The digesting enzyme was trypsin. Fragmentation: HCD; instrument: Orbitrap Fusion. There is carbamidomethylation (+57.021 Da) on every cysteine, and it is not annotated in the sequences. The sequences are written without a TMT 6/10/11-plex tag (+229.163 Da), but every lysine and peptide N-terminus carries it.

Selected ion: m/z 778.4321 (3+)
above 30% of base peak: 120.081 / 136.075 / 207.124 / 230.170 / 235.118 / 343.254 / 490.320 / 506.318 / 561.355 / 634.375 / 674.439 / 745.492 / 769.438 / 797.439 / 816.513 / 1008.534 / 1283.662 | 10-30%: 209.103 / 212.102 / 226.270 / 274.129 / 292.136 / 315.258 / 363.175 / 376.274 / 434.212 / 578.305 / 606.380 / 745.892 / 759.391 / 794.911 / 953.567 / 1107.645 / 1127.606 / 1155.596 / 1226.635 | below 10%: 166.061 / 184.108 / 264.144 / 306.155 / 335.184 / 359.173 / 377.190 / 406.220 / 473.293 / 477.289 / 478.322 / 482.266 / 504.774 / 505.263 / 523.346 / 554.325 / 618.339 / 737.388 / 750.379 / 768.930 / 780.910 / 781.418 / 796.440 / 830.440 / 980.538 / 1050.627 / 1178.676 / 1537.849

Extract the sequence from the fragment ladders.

Neutral precursor mass: 2332.274 Da, from m/z 778.4321 at charge 3+.

Series: y; read from: C-terminus; start: water plus a proton (19.018):
y1 376.274: +357.256 = K(+229.16)
y2 490.320: +114.046 = N
y3 561.355: +71.035 = A
y4 674.439: +113.084 = L/I
y6 816.513: +142.074 = possibly A + A
y7 953.567: +137.054 = H
y8 1050.627: +97.060 = P
y9 1107.645: +57.018 = G
y10 1178.676: +71.031 = A
Gap from the last y ion to MH+: 1154.61 = residues left unassigned

b series, read from the N-terminus, beginning at a proton (1.007):
b1 343.254: +342.247 = L/I with the terminal +229.16
b2 506.318: +163.064 = Y
b3 634.375: +128.057 = Q
b4 797.439: +163.064 = Y
b6 1008.534: +211.095 = maybe N + P; order not shown
b7 1155.596: +147.062 = F
b8 1226.635: +71.039 = A
b9 1283.662: +57.027 = G

Result: LYQY<gap 211.095>FAGPH<gap 142.074>LANK, incomplete where a mass is shown. Any L could be I.

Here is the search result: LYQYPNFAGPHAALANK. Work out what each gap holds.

PN weighs 211.096, for the gap of 211.095.
AA weighs 142.074, for the gap of 142.074.
Total: 2332.273 Da calculated, 2332.274 Da from the precursor.

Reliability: 0.99
Fragment ions:
376.274 y1
490.320 y2
561.355 y3
674.439 y4
816.513 y6
953.567 y7
477.289 y7²⁺
1050.627 y8
1107.645 y9
554.325 y9²⁺
1178.676 y10
768.930 y13²⁺
343.254 b1
506.318 b2
634.375 b3
797.439 b4
1008.534 b6
1155.596 b7
1226.635 b8
1283.662 b9
759.391 b11²⁺
794.911 b12²⁺
473.293 y2-NH3
750.379 b11-H2O²⁺
315.258 a1
478.322 a2
606.380 a3
980.538 a6
1127.606 a7
184.108 int. PN-CO
207.124 int. PH-CO
209.103 int. HA
212.102 int. PN
235.118 int. PH
306.155 int. PHA
359.173 int. PNF
363.175 int. AGPH
377.190 int. PHAA
120.081 Imm-F
136.075 Imm-Y
230.170 tag ion